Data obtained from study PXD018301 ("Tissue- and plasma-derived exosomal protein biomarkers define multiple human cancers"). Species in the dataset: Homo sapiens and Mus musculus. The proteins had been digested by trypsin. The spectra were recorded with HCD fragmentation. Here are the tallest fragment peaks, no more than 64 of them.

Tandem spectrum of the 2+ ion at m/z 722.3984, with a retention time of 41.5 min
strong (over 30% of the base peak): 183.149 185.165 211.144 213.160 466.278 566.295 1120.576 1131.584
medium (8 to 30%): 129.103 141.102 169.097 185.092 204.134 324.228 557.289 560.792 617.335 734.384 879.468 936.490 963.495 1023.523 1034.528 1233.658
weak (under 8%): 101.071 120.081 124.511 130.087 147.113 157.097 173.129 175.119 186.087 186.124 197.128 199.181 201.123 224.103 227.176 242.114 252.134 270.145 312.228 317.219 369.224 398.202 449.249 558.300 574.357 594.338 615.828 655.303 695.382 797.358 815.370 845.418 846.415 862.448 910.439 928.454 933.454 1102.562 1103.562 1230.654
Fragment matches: [(175.119, "y1"), (369.224, "y3"), (466.278, "y4"), (594.338, "y5"), (695.382, "y6"), (879.468, "y8"), (936.490, "y9"), (1023.523, "y10"), (1120.576, "y11"), (560.792, "y11²⁺"), (1233.658, "y12"), (617.335, "y12²⁺"), (211.144, "b2"), (324.228, "b3"), (449.249, "y4-NH3"), (862.448, "y8-NH3"), (1102.562, "y11-H2O"), (183.149, "a2"), (157.097, "int PS-CO"), (185.092, "int PS"), (199.181, "int IL-CO"), (224.103, "int PSG-H2O"), (227.176, "int IL"), (242.114, "int PSG"), (101.071, "imm. Q"), (1103.562, "y11-H2O+i")]
What it could be:
#1 PILPSGPSTQPPPR (fairly confident, 90%)
Molecular formula: C65H106N18O19
Share of listed intensity explained: 54%
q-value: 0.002
Termini: one end was not made by the enzyme
Residues the ladder does not order: P1-I2, P7-S8